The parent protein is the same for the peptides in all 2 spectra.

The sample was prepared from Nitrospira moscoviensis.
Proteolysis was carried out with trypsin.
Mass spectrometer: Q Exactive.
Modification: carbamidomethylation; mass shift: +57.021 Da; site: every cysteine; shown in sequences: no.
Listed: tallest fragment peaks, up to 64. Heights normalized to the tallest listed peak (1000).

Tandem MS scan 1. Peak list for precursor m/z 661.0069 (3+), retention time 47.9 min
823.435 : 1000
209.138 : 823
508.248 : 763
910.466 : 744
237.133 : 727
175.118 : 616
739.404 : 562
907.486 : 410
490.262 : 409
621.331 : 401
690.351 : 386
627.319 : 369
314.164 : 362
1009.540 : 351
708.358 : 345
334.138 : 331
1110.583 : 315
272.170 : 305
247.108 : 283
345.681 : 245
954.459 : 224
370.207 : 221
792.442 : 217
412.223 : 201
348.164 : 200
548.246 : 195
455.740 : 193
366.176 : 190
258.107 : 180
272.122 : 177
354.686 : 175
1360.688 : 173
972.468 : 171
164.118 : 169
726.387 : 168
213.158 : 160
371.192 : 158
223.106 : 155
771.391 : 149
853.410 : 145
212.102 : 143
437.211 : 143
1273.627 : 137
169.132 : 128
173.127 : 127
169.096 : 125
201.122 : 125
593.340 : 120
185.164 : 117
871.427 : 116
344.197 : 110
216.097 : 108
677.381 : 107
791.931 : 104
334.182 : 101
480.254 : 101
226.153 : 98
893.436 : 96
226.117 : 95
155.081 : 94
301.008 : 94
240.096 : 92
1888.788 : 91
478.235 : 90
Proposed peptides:
1. HVEAAISYTVSPVHSIDR, probability 99%
Peak annotations: 175.118 (y1), 490.262 (y4), 627.319 (y5), 314.164 (y5++), 726.387 (y6), 823.435 (y7), 412.223 (y7++), 910.466 (y8), 455.740 (y8++), 1009.540 (y9), 1110.583 (y10), 1360.688 (y12), 237.133 (b2), 366.176 (b3), 437.211 (b4), 508.248 (b5), 621.331 (b6), 708.358 (b7), 354.686 (b7++), 871.427 (b8), 972.468 (b9), 893.436 (y8-NH3), 348.164 (b3-H2O), 690.351 (b7-H2O), 345.681 (b7-H2O++), 853.410 (b8-H2O), 954.459 (b9-H2O), 209.138 (a2), 480.254 (a5), 593.340 (a6), 173.127 (IS-CO internal), 201.122 (IS internal), 272.122 (EAA internal), 371.192 (VEAA internal)

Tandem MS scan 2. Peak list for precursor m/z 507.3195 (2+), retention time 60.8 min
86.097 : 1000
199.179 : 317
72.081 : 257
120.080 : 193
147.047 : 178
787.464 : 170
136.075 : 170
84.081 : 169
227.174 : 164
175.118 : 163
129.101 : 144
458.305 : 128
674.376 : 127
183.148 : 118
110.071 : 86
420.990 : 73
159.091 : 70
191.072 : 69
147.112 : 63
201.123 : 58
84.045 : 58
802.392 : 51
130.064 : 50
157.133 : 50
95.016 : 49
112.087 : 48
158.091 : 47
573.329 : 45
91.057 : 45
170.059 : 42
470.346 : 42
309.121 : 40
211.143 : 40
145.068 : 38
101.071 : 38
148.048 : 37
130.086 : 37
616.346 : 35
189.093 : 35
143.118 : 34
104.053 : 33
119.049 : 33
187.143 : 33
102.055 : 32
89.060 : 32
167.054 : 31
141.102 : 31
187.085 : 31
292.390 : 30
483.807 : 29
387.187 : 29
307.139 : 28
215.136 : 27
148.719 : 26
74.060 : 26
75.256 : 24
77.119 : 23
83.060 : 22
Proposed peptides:
1. ILITDVALR, probability 99%
Peak annotations: 175.118 (y1), 458.305 (y4), 573.329 (y5), 674.376 (y6), 787.464 (y7), 227.174 (b2), 158.091 (y1-NH3), 199.179 (a2), 187.143 (IT-CO internal), 215.136 (IT internal), 387.187 (TDVA internal), 72.081 (imm. V), 74.060 (imm. T), 86.097 (imm. L/I), 112.087 (imm. R-NH3)

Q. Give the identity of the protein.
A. Pyruvate carboxylase subunit B (pycB, A0A0K2G978).

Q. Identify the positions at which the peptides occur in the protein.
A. ILITDVALR (45-53), HVEAAISYTVSPVHSIDR (179-196).

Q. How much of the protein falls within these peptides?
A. 27 of its 651 residues (4%).